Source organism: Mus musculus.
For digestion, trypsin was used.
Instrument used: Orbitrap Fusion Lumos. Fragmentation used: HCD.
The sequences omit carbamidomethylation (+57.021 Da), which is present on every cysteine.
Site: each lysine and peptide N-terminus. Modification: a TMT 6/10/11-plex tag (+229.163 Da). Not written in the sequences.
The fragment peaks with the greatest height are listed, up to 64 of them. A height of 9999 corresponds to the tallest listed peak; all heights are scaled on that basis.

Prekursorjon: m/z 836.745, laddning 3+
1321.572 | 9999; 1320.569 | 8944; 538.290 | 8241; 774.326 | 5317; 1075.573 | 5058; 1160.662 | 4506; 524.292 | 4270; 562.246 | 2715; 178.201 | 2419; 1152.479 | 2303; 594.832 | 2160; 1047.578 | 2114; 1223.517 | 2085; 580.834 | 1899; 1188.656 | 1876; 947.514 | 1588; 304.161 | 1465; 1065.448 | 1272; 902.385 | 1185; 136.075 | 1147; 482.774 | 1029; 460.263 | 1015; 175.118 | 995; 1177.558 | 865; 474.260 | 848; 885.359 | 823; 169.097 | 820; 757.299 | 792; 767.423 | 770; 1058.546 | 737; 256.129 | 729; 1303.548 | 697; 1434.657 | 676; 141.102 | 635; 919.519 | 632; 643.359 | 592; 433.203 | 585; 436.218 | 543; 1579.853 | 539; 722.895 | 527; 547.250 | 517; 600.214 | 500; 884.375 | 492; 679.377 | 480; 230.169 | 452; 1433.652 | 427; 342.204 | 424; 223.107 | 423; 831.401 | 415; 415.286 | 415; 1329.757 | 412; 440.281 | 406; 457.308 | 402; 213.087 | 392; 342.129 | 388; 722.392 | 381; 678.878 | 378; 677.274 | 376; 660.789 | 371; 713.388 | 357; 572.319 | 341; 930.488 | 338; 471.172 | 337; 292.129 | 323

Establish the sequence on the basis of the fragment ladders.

With a charge of 3+, the precursor at m/z 836.745 amounts to 2507.213 Da as a neutral molecule.

With water plus a proton (19.018) as the starting point, the y ladder from the C-terminus reads:
y1 175.118: +156.100 = R
y2 304.161: +129.043 = E
y3 433.203: +129.042 = E
y4 562.246: +129.043 = E
y5 677.274: +115.028 = D
y6 774.326: +97.052 = P
y7 902.385: +128.059 = Q
y8 1065.448: +163.063 = Y
y9 1152.479: +87.031 = S
y10 1223.517: +71.038 = A
y11 1320.569: +97.052 = P
y12 1433.652: +113.083 = L/I
Final y -> MH+: 1074.57 = a stretch of undetermined residues

Take a proton (1.007) as the start and read the b series from the N-terminus:
b2 457.308: +456.301 = a gap consistent with A + R, or L/I + N, or Q + V, after taking off the terminal +229.16
b? 947.514: +490.206 = a stretch of undetermined residues
b? 1075.573: +128.059 = Q
b? 1188.656: +113.083 = L/I

What the steps support is <456.301><490.206>QLPASYQPDEEER; they leave the rest open. L is written for L/I.

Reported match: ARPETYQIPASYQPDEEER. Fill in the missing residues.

456.301 = [+229.1629]-AR (calculated 456.301)
490.206 = PETY (calculated 490.206)
The peptide's calculated mass is 2507.213 Da.

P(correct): 99%
Marked peaks: 175.118 -> y1, 304.161 -> y2, 433.203 -> y3, 562.246 -> y4, 677.274 -> y5, 774.326 -> y6, 902.385 -> y7, 1065.448 -> y8, 1152.479 -> y9, 1223.517 -> y10, 1320.569 -> y11, 660.789 -> y11++, 1433.652 -> y12, 457.308 -> b2, 342.204 -> b4++, 947.514 -> b6, 474.260 -> b6++, 1075.573 -> b7, 538.290 -> b7++, 1188.656 -> b8, 594.832 -> b8++, 643.359 -> b9++, 678.878 -> b10++, 722.392 -> b11++, 757.299 -> y6-NH3, 884.375 -> y7-H2O, 885.359 -> y7-NH3, 1303.548 -> y11-NH3, 440.281 -> b2-NH3, 767.423 -> b5-NH3, 930.488 -> b6-NH3, 1058.546 -> b7-NH3, 713.388 -> b11-H2O++, 919.519 -> a6, 1047.578 -> a7, 1160.662 -> a8, 141.102 -> int(PA-CO), 169.097 -> int(PA), 213.087 -> int(PD), 256.129 -> int(PAS), 292.129 -> int(YQ), 342.129 -> int(PDE), 471.172 -> int(PDEE), 547.250 -> int(PASYQ), 600.214 -> int(PDEEE), 136.075 -> Imm-Y, 230.169 -> tag ion, 679.377 -> b10++ M+1, 722.895 -> b11++ M+1, 1321.572 -> y11 M+1, 1434.657 -> y12 M+1